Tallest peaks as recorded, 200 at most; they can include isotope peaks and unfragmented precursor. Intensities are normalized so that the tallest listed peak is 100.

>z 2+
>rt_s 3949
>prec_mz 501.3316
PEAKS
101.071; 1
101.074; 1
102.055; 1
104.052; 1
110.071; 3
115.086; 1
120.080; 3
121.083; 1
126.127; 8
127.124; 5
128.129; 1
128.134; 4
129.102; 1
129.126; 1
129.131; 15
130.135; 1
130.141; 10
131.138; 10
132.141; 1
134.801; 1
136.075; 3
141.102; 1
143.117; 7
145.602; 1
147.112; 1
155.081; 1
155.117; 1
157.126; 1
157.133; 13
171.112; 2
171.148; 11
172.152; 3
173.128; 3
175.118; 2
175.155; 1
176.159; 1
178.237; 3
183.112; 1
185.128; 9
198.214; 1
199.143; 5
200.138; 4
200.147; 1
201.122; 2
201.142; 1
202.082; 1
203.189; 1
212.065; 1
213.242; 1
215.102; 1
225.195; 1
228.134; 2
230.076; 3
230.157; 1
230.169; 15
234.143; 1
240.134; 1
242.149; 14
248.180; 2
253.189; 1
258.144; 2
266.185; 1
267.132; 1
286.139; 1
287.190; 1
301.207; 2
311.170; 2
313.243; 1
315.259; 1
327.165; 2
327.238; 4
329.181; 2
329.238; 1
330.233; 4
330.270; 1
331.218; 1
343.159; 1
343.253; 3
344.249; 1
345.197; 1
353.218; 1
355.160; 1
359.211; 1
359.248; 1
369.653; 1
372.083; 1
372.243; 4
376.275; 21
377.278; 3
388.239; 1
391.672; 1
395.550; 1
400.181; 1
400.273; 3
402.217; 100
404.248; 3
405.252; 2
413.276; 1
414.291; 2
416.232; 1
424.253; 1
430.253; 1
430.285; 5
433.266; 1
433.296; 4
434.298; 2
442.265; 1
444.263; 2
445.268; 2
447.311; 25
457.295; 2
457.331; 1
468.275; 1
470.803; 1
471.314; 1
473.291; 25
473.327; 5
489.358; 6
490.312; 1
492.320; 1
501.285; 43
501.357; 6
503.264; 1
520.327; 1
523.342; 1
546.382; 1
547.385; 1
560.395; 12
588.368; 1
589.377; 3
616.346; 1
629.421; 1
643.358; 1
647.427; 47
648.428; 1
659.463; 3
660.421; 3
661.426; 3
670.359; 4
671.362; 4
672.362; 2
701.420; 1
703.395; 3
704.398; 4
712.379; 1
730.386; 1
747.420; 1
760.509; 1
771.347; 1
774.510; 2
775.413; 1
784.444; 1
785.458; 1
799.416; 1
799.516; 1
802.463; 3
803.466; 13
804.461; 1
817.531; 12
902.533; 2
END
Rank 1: AIGISLAK(tmt)
Estimated confidence: 95%
Mods: a TMT 6/10/11-plex tag on K8 | Precursor mass error: +0.3 ppm | Measured neutral mass: 1000.649 Da | Residues the ladder does not order: A1-I2
Labelled peaks: y4 = 647.427, y2 = 447.311, y1 = 376.275, tag reporter = 129.131, cleaved tag = 230.169, b3 = 242.149, a2 = 157.133, y6 = 817.531, y3 = 560.395, tag reporter = 131.138, tag reporter = 130.141, b2 = 185.128, tag reporter = 126.127, y2-NH3 = 430.285, tag reporter = 127.124, y5-NH3++ = 372.243, tag reporter = 128.134, y1 iso1 = 377.278, internal GIS = 258.144, y7-NH3++ = 457.295, y5 = 760.509, y4 iso1 = 648.428, b5-H2O = 424.253, tag reporter = 130.135, b5 = 442.265, y4-H2O = 629.421, y6-H2O = 799.516, parent-H2O++ = 492.320, tag reporter = 129.126, y1-NH3 = 359.248, internal GIS-H2O = 240.134, tag reporter iso1 = 132.141, tag reporter = 128.129

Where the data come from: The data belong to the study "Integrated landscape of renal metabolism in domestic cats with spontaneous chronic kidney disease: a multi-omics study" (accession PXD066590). Organism: Felis catus. Sample conditions: material: kidney cortex. Protease for the digest: trypsin. Instrument = Orbitrap Fusion Lumos.